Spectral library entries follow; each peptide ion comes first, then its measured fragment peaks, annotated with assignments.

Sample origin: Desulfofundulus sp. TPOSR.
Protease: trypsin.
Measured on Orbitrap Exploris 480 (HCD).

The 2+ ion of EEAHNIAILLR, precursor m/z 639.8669
102.055, 6 (a1)
110.072, 45 (imm. H)
120.081, 12
129.067, 5
129.103, 29
136.076, 26
157.134, 7 (internal IA-CO)
175.119, 29 (y1)
181.110, 6 (internal AH-CO)
185.130, 6 (internal IA)
209.105, 13 (internal AH)
212.105, 7
213.088, 7
231.098, 9 (a2)
249.161, 6
252.111, 7 (internal HN)
259.094, 13 (b2)
288.205, 5 (y2)
327.131, 11
398.209, 6
401.289, 11 (y3)
421.182, 11
432.261, 12
439.191, 14
440.213, 6
449.181, 13 (b4-H2O)
466.788, 5 (y8-NH3++)
467.191, 15 (b4)
475.303, 52 (y8++)
486.291, 7
510.823, 27 (y9++)
514.375, 11 (y4)
547.288, 10
563.225, 13 (b5-H2O)
579.326, 9
580.831, 7
581.231, 12 (b5)
585.411, 50 (y5)
611.398, 9
622.354, 16
622.848, 9
628.856, 6
630.859, 95 (precursor-H2O++)
660.369, 19
665.348, 21
676.309, 9 (b6-H2O)
694.322, 8 (b6)
698.496, 38 (y6)
702.388, 6
745.912, 10
752.396, 6
759.435, 14
765.362, 10 (b7)
780.874, 6
781.388, 7
794.437, 10
812.539, 100 (y7)
826.499, 7
878.447, 5 (b8)
890.474, 16
949.604, 20 (y8)
980.520, 6
1020.628, 11 (y9)
1118.598, 6
Confidence in the match: near certain

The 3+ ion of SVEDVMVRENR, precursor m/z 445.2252
102.056, 4 (imm. E)
102.841, 1
104.054, 3 (imm. M)
110.072, 2
112.088, 1 (imm. R-NH3)
114.092, 4
120.232, 1
127.167, 1
129.103, 13
136.076, 10
157.098, 1
159.114, 69 (a2)
165.056, 5
171.115, 1
175.120, 6 (y1)
182.082, 9
187.108, 13 (b2)
217.084, 1 (internal ED-CO)
229.121, 1 (internal VE)
233.094, 2
235.118, 1
245.079, 4 (internal ED)
250.121, 5
260.199, 2
261.145, 1
289.163, 9 (y2)
306.698, 3
326.138, 1 (internal VED-H2O)
337.190, 2 (y5++)
343.696, 5
344.149, 4 (internal VED)
394.201, 2 (y6-NH3++)
402.715, 4 (y6++)
418.206, 2 (y3)
452.167, 1
452.247, 33 (y7++)
460.257, 2
497.163, 1
498.279, 2
501.253, 2 (y8-NH3++)
509.760, 18 (y8++)
509.843, 2
526.793, 1
527.296, 2
557.280, 4 (y4-NH3)
565.277, 14 (y9-H2O++)
574.161, 2
574.283, 100 (y9++)
579.797, 1
612.385, 10
617.366, 1
623.818, 4 (y10++)
656.351, 5 (y5-NH3)
730.366, 2
731.416, 1
732.410, 4
775.423, 2
787.385, 7 (y6-NH3)
788.399, 3
831.408, 2
859.404, 5
886.469, 2 (y7-NH3)
973.446, 2
991.451, 2
Confidence in the match: near certain